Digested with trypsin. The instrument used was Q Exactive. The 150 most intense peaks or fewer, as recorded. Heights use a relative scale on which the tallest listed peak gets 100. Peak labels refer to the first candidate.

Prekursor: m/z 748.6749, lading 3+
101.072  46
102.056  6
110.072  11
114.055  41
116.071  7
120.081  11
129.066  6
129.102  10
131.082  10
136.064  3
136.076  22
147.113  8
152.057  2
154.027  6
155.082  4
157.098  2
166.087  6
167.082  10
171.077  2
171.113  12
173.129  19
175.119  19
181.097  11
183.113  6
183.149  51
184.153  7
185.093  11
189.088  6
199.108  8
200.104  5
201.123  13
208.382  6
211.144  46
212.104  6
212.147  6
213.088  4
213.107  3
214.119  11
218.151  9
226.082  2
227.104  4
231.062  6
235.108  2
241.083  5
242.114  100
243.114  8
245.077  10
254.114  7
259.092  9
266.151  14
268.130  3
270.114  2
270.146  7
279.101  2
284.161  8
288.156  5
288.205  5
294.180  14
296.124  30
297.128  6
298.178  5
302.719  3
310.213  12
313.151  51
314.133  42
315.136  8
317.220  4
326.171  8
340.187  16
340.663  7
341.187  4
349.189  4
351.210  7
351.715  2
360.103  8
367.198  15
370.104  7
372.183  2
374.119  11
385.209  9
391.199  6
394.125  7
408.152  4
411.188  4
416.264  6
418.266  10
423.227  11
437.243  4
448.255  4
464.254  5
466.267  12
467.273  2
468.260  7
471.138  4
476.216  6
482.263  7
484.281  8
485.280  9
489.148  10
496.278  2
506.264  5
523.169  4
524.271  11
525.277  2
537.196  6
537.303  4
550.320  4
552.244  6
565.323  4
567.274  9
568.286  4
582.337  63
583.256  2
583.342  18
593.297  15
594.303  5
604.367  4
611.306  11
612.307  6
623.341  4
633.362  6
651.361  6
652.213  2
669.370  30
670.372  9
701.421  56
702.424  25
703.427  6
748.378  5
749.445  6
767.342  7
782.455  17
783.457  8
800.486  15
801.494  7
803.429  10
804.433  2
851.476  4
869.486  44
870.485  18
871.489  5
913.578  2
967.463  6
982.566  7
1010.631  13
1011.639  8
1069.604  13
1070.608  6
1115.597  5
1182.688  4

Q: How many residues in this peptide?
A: The peptide is 19 residues long.

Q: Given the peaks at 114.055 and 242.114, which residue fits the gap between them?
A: Between the peaks lies a gap of 128.059, matching glutamine (Q), for which the residue mass is 128.059.

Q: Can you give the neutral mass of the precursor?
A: 2243.003 Da, the result of (m/z minus 1.00728) times 3.

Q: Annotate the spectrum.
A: 101.072 [immonium Q], 102.056 [immonium E], 114.055 [b(1)+], 136.076 [immonium Y], 175.119 [y(1)+], 214.119 [a(2)+], 242.114 [b(2)+], 270.146 [internal SIS-H2O], 288.156 [internal SIS], 288.205 [y(2)+], 296.124 [b(3)-NH3+], 297.128 [b(3)-NH3+ isotope], 298.178 [internal LSP], 313.151 [b(3)+], 340.663 [y(5)++], 360.103 [internal DDE], 374.119 [internal DEE], 385.209 [internal SLSP], 394.125 [internal YDD], 416.264 [y(3)+], 476.216 [b(4)+], 485.280 [y(4)-H3PO4+], 489.148 [internal DDEE], 523.169 [internal YDDE], 582.337 [y(5)-H3PO4+], 583.256 [y(4)+], 583.342 [y(5)-H3PO4+ isotope], 669.370 [y(6)-H3PO4+], 670.372 [y(6)-H3PO4+ isotope], 767.342 [y(6)+], 782.455 [y(7)-H3PO4+], 783.457 [y(7)-H3PO4+ isotope], 869.486 [y(8)-H3PO4+], 870.485 [y(8)-H3PO4+ isotope], 871.489 [y(8)-H3PO4+ 2nd isotope], 967.463 [y(8)+], 982.566 [y(9)-H3PO4+], 1069.604 [y(10)-H3PO4+], 1070.608 [y(10)-H3PO4+ isotope], 1182.688 [y(11)-H3PO4+]

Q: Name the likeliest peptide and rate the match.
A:
#1 (+42.01)-AQAYDDEELSISLSPS(+79.97)QIR	good, 95%
#2 (+42.01)-AQAYDDEELSISLS(+79.97)PSQIR	speculative, 5%
Localization is not certain.

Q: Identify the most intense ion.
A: At m/z 242.114: b(2)+, corresponding to the first 2 residues (AQ), charge 1+.

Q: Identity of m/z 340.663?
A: m/z 340.663 corresponds to y(5)++, i.e. the last 5 residues (PSQIR), charge 2+.